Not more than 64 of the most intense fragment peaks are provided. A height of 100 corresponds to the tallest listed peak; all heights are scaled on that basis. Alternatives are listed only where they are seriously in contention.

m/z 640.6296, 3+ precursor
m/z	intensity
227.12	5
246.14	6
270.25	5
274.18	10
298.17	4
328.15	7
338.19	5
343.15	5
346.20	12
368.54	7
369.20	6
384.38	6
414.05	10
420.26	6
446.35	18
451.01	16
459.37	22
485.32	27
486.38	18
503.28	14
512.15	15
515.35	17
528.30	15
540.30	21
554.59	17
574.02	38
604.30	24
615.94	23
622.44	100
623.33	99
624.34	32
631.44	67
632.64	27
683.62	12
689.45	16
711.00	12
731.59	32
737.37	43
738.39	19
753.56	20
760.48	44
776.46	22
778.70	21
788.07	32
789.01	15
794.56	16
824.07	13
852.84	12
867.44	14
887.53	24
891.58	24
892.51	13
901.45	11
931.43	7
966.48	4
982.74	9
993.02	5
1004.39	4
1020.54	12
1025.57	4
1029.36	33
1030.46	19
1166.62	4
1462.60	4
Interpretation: (+26.02)-TAFIDYYEMDDALQAK (prob. 35%)
Observed mass: 1918.867 Da
Assignments: 346.20 [y3 or b3]; 369.20 [b6++]; 446.35 [y8++]; 451.01 [b7++]; 459.37 [y4 or b4]; 515.35 [b8++]; 731.59 [y12++ or b12++]; 737.37 [b6]; 738.39 [b6 isotope]; 760.48 [y7]; 788.07 [y13++ or b13++]; 887.53 [b15++]; 891.58 [y8]; 892.51 [y8 isotope]; 1020.54 [y9]; 1029.36 [b8]; 1030.46 [b8 isotope]; 1166.62 [y10-NH3]

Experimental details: This sample is of Arabidopsis thaliana origin. The protease here was trypsin. Acquired on LTQ Orbitrap Velos. Expect fragment mass errors of up to 0.5 m/z.